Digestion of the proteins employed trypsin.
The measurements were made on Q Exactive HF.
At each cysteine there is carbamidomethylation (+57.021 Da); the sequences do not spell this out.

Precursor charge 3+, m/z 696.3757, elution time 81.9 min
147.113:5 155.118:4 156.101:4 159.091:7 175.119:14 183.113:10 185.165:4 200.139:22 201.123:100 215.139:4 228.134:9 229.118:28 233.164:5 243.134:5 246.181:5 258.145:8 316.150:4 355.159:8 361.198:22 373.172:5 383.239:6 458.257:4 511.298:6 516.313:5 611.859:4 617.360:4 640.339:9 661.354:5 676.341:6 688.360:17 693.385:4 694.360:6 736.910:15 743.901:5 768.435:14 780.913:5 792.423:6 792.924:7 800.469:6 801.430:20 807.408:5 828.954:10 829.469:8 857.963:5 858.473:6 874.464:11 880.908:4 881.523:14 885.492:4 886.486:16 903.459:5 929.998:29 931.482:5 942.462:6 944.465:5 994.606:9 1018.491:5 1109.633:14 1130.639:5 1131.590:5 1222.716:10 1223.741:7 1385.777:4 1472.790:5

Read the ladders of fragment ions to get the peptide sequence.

Converting the precursor at m/z 696.3757 (3+) to neutral mass gives 2086.105 Da.

Stepping through the y ions from the C-terminus, beginning from water plus a proton (19.018):
y1 147.113: +128.095 = K
y2 246.181: +99.068 = V
y3 383.239: +137.058 = H
y4 511.298: +128.059 = Q
y5 640.339: +129.041 = E
y6 768.435: +128.096 = K
y7 881.523: +113.088 = L/I
y8 994.606: +113.083 = L/I
y9 1109.633: +115.027 = D
y10 1222.716: +113.083 = L/I
y11 1385.777: +163.061 = Y
Intact peptide (MH+) less the final y ion: 701.34 = a gap (residues unknown)

b series from the N-terminal end, starting value H+ (1.007):
b2 229.118: +228.111 = a gap (could be D + L/I, or E + V, or M + P, in either order)
b3 316.150: +87.032 = S
b4 373.172: +57.022 = G

Given the precursor mass, the b ion at 373.172 and the y ion at 1385.777 break bonds that are 329.17 apart: a gap (residues unknown)

Together the steps give {228.111}SG{329.17}YLDLLKEQHVK, with each open stretch written as its mass. I and L are not distinguished.

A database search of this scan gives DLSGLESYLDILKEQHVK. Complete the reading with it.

The gap of 228.111 is DL, calculated 228.111.
The gap of 329.17 is LES, calculated 329.159.
Whole peptide: calculated 2086.095 Da, measured 2086.105.

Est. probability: 99%
Fragment assignments: 147.113 y1; 246.181 y2; 383.239 y3; 511.298 y4; 640.339 y5; 768.435 y6; 881.523 y7; 994.606 y8; 1109.633 y9; 1222.716 y10; 611.859 y10^2; 1385.777 y11; 693.385 y11^2; 736.910 y12^2; 801.430 y13^2; 857.963 y14^2; 886.486 y15^2; 929.998 y16^2; 229.118 b2; 316.150 b3; 373.172 b4; 792.423 y13-18^2; 792.924 y13-17^2; 355.159 b4-18; 201.123 a2; 215.139 int. LE-28; 243.134 int. LE; 258.145 int. KE; 858.473 y14^2 M+1